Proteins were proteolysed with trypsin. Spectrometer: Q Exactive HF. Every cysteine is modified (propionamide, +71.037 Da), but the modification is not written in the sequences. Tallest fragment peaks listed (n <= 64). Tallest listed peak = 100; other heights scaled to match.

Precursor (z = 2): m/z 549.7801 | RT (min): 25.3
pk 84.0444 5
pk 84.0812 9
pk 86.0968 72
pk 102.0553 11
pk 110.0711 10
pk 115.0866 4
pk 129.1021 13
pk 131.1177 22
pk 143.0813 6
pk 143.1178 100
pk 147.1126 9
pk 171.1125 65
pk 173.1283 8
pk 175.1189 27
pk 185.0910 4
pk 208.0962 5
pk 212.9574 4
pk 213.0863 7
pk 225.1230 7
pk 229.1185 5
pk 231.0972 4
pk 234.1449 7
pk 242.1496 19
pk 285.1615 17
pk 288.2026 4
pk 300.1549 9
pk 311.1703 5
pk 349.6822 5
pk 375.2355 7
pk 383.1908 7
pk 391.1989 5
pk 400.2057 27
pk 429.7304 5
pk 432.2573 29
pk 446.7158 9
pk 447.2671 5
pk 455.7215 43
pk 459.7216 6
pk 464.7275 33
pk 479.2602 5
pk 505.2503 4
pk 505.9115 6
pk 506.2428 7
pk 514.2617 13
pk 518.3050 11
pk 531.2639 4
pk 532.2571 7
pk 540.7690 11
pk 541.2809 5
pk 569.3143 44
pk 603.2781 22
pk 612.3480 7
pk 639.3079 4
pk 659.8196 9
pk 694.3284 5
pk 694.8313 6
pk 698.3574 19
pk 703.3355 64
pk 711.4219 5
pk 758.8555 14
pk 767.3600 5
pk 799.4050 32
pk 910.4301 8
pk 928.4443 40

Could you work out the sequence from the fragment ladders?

The neutral mass of the precursor (m/z 549.7801, 2+) is 1097.546 Da.

y series read C-terminus first; origin at water plus a proton (19.018):
y1 175.1189: +156.1011 = R
y2 288.2026: +113.0837 = L/I
y3 375.2355: +87.0329 = S
y4 432.2573: +57.0218 = G
y5 569.3143: +137.0570 = H
y6 698.3574: +129.0431 = E
y7 799.4050: +101.0476 = T
y8 928.4443: +129.0393 = E
Delta (MH+ - last y): 170.11 = a gap consistent with A + V, or G + L/I

Take a proton (1.007) as the start and read the b series from the N-terminus:
b2 171.1125: +170.1052 = a gap consistent with A + V, or G + L/I
b3 300.1549: +129.0424 = E

These steps get as far as [170.1052]ETEHGSLR, leaving the gaps open. Any L could be I.

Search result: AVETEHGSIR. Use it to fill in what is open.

AV accounts for the 170.1052 gap (calc. 170.106).
Whole peptide: calculated 1097.547 Da, measured 1097.546.

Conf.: high
Ions assigned: 84.0444 -> immonium E-H2O, 86.0968 -> immonium L/I, 102.0553 -> immonium E, 110.0711 -> immonium H, 143.1178 -> a2+, 171.1125 -> b2+, 175.1189 -> y1+, 213.0863 -> internal-ET-H2O, 229.1185 -> internal-VE, 231.0972 -> internal-ET, 285.1615 -> y5++, 288.2026 -> y2+, 300.1549 -> b3+, 349.6822 -> y6++, 375.2355 -> y3+, 383.1908 -> b4-H2O+, 391.1989 -> y7-H2O++, 400.2057 -> y7++, 432.2573 -> y4+, 455.7215 -> y8-H2O++, 464.7275 -> y8++, 514.2617 -> y9++, 540.7690 -> p-H2O++, 569.3143 -> y5+, 698.3574 -> y6+, 799.4050 -> y7+, 910.4301 -> y8-H2O+, 928.4443 -> y8+